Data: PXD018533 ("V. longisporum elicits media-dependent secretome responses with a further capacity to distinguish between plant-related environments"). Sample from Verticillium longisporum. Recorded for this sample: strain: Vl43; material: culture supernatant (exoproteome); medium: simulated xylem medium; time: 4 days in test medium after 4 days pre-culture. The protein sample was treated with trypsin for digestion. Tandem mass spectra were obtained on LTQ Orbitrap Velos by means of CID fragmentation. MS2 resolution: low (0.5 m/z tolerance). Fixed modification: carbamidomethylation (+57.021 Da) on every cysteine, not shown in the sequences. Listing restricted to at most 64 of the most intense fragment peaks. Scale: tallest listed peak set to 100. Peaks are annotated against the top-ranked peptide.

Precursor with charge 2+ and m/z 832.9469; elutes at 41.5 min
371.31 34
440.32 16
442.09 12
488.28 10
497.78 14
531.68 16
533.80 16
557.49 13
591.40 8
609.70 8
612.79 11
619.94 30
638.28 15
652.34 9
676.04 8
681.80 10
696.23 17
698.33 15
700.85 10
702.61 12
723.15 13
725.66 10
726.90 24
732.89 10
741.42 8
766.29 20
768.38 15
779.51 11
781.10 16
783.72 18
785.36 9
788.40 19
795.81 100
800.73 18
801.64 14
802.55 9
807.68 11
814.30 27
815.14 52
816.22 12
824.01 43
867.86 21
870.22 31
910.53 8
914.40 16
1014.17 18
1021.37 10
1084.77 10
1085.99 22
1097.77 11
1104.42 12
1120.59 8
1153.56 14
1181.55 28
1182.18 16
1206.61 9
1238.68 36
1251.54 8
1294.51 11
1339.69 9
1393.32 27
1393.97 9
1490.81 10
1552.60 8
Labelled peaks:
y3+ 371.31
y4+ 442.09
y11++ 591.40
y12++ 619.94
y6+ 698.33
y14++ 726.90
y7+ 795.81
precursor-H2O++ 824.01
b9+ 870.22
y8+ 910.53
y10+ 1084.77
y11+ 1181.55
y12+ 1238.68
b13+ 1294.51
b15+ 1490.81
Best candidate: VLVDGPSSDPE(me)LAVPR
ID confidence: good, 85%
Elemental formula: C73H121N19O25; Monoisotopic mass: 1663.8781 Da; Precursor error: +0.7 ppm; Matched intensity: 37%; Bonds covered: 10 of 15; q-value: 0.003; Neutral mass: 1663.879 Da; Stretches of unproven order: V1-L2, V3-D4, E11-L12, V14-P15